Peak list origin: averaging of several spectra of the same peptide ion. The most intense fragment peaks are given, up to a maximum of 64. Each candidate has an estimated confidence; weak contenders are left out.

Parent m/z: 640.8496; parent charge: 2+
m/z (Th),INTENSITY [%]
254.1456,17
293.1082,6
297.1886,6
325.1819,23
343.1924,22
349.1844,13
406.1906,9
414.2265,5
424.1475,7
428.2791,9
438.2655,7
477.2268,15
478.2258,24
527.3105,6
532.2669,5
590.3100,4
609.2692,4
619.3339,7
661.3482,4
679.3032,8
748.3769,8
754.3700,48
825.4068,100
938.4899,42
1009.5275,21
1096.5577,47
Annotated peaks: y3 +MAK at 349.1844, y4 +E at 478.2258, y6 +LY at 754.3700, y7 +A at 825.4068, y8 +I at 938.4899, y9 +A at 1009.5275, y10 +S at 1096.5577, b4 at 343.1924, b6 +IA at 527.3105, b3-H2O at 254.1456, b4-H2O at 325.1819, b5-H2O at 438.2655, internal YE at 293.1082, internal LYE at 406.1906, internal YEM at 424.1475, internal ALYE at 477.2268
Likeliest peptide: ALSAIALYEMAK
Estimated confidence: 99%
Chemical formula: C58H97N13O17S
Monoisotopic mass: 1279.6846 Da
Explained intensity: 87%
Cleavages seen: 7 of 11
Order not fixed by the main ion series: A1-L2, L7-Y8, M10-K12

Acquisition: Sample origin: Zea mays. Ion dissociation was performed by CID.